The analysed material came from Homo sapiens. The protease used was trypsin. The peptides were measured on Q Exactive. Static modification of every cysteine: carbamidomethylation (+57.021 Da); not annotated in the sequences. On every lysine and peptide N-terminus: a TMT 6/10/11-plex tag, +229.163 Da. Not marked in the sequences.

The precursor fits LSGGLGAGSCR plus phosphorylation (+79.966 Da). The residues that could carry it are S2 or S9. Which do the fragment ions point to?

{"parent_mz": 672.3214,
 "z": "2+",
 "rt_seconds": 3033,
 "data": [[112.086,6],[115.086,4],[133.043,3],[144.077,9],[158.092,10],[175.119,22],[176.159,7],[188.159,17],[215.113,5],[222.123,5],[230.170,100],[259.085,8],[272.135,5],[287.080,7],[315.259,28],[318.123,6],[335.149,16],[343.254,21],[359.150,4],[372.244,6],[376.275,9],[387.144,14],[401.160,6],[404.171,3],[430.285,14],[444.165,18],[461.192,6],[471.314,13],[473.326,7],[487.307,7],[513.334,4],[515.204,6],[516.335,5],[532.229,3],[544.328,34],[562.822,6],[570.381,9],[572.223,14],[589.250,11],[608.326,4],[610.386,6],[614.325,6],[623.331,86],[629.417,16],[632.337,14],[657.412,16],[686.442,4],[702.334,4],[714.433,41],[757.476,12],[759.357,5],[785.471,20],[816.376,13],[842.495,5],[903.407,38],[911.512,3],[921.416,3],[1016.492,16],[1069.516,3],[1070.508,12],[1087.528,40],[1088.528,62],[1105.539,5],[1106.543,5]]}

With the modification at S9, the peptide reads LSGGLGAGS[+79.9663]CR. Take b4 at 544.328, b6 at 714.433 and b7 at 785.471: this evidence fits S9 and not S2.

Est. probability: 0.99
Explained peaks:
230.170,whole tag
623.331,parent-H3PO4++
714.433,b6
903.407,y10-H3PO4
544.328,b4
315.259,a1
175.119,y1
343.254,b1
785.471,b7
335.149,y2
657.412,b5
629.417,a5
430.285,b2
816.376,y9-H3PO4
757.476,a7
589.250,y6-H3PO4
158.092,y1-NH3
487.307,b3
461.192,y4-H3PO4
112.086,imm. R-NH3
318.123,y2-NH3
516.335,a4
842.495,b8
759.357,y8-H3PO4
702.334,y7-H3PO4
686.442,a6
404.171,y3-H3PO4
133.043,imm. C(cam)
532.229,y5-H3PO4
911.512,b9-H3PO4